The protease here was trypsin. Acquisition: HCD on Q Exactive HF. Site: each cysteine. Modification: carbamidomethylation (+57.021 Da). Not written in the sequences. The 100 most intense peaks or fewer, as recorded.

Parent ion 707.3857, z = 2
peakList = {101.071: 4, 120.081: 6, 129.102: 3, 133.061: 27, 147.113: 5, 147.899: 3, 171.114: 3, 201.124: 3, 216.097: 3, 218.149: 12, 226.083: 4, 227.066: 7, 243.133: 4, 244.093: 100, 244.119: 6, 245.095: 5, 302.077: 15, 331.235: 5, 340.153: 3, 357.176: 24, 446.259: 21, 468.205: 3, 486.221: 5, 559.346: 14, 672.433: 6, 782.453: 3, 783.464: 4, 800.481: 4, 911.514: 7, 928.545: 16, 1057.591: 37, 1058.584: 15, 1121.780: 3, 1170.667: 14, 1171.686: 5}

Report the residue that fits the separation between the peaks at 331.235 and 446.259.
The spacing comes out at 115.024. That corresponds to aspartate (D), residue mass 115.027.

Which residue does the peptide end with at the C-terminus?
That is lysine (K).

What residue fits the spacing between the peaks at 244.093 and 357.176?
The gap amounts to 113.083; the matching residue is leucine or isoleucine (L/I) at residue mass 113.084.

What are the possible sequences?
DQIEQQIIDLAK
How sure: 99%

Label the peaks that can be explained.
m/z 147.113: y1
m/z 218.149: y2
m/z 331.235: y3
m/z 446.259: y4
m/z 559.346: y5
m/z 672.433: y6
m/z 800.481: y7
m/z 928.545: y8
m/z 1057.591: y9
m/z 1170.667: y10
m/z 244.093: b2
m/z 357.176: b3
m/z 486.221: b4
m/z 129.102: y1-H2O
m/z 201.124: y2-NH3
m/z 783.464: y7-NH3
m/z 911.514: y8-NH3
m/z 226.083: b2-H2O
m/z 227.066: b2-NH3
m/z 340.153: b3-NH3
m/z 468.205: b4-H2O
m/z 216.097: a2
m/z 243.133: internal IE
m/z 101.071: imm Q
m/z 245.095: b2 13C

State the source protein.
Arsenate reductase (BSQ50_12005, A0A3S6QYZ0, Liquorilactobacillus nagelii), residues 123 to 134.

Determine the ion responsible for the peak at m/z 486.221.
The m/z 486.221 peak is b4, meaning the first 4 residues (DQIE), charge 1+.

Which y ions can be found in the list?
y1, y2, y3, y4, y5, y6, y7, y8, y9 and y10.

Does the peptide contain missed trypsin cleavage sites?
None present.